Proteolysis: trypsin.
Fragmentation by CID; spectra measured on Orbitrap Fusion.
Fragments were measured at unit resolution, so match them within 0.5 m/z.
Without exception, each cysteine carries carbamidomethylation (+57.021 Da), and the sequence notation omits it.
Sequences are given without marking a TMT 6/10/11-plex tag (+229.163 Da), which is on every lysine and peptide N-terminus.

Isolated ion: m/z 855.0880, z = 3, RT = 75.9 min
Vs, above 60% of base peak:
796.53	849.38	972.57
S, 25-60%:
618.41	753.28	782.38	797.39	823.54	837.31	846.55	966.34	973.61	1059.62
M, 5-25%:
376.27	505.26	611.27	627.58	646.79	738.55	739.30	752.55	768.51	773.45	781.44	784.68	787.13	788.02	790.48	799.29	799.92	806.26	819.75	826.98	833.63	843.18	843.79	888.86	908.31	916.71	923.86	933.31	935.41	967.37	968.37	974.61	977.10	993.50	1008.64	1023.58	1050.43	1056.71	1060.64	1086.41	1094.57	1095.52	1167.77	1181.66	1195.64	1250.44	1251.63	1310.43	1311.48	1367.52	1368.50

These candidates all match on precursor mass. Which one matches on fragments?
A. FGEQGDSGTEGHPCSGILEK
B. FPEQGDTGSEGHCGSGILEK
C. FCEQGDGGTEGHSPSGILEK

FCEQGDGGTEGHSPSGILEK, choice C. Count of matched b and y ions: 9 for A, 8 for B and 18 for C.

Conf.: 99%
Fragment ions:
y1: 376.27
y2: 505.26
y3: 618.41
y10 2+: 627.58
b10-H2O 2+: 646.79
b12 2+: 753.28
b13 2+: 796.53
y14 2+: 799.92
prec-H2O 3+: 849.38
b15 2+: 888.86
b6: 966.34
b6 isotope: 967.37
y7: 972.57
b7: 1023.58
y8: 1059.62
y8 isotope: 1060.64
b11: 1367.52
b11 isotope: 1368.50